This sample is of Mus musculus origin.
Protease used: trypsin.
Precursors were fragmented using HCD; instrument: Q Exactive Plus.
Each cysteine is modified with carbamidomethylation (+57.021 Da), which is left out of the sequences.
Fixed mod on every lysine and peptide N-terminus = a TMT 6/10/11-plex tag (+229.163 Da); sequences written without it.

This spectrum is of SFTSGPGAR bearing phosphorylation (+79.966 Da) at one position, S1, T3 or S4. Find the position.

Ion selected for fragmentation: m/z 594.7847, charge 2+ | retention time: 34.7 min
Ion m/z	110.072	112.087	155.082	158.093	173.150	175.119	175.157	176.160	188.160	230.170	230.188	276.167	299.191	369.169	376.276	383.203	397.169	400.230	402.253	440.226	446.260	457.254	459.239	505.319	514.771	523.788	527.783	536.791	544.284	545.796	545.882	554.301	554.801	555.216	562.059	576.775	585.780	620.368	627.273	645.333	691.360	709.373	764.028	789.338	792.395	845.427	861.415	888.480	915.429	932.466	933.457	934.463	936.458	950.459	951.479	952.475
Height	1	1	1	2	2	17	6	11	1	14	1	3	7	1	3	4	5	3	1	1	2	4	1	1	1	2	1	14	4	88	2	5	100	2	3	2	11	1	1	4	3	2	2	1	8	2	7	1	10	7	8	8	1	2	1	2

S1 fits b1 at 397.169, y7 at 645.333 and y8 at 792.395; the alternative, T3, fails to. What is seen for b1 at 397.169, y7 at 645.333 and y8 at 792.395 fits S1 and does not fit S4. It sits on S1: S(+79.97)FTSGPGAR.

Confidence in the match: 99%
Annotation: 545.796 [parent-98^2+], 175.119 [y1], 230.170 [whole tag], 585.780 [parent-18^2+], 792.395 [y8], 397.169 [b1], 383.203 [y4-17], 645.333 [y7], 544.284 [y6], 457.254 [y5], 691.360 [b5-98], 400.230 [y4], 158.093 [y1-17], 446.260 [b2-98], 112.087 [immonium R-17], 440.226 [y5-17], 789.338 [b5], 627.273 [b3-18], 155.082 [int GP]